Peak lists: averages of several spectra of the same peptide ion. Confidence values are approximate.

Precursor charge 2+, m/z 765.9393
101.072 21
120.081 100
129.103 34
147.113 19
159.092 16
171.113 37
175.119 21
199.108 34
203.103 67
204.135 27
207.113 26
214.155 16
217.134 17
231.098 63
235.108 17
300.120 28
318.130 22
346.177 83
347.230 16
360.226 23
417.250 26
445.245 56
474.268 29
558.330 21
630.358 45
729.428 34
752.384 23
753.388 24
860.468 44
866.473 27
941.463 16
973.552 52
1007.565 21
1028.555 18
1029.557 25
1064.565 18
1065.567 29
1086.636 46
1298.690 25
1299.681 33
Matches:
* TPFVILMVGVNGVGK, near certain, 99%
Modified residues: none
Chemical formula: C71H119N17O18S
Bonds covered: 11 of 14
Residues the ladder does not order: T1-P2, G9-V10, G12-V13
Peak annotations: y1 (147.113), y2 (204.135), y4 (360.226), y5 (474.268), y7 (630.358), y8 (729.428), y9 (860.468), y10 (973.552), y11 (1086.636), b2 (199.108), b3 (346.177), b4 (445.245), b5 (558.330), y1-18 (129.103), a2 (171.113), a4 (417.250), imm. F (120.081)

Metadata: Sample from Escherichia coli. Ion dissociation was performed by HCD.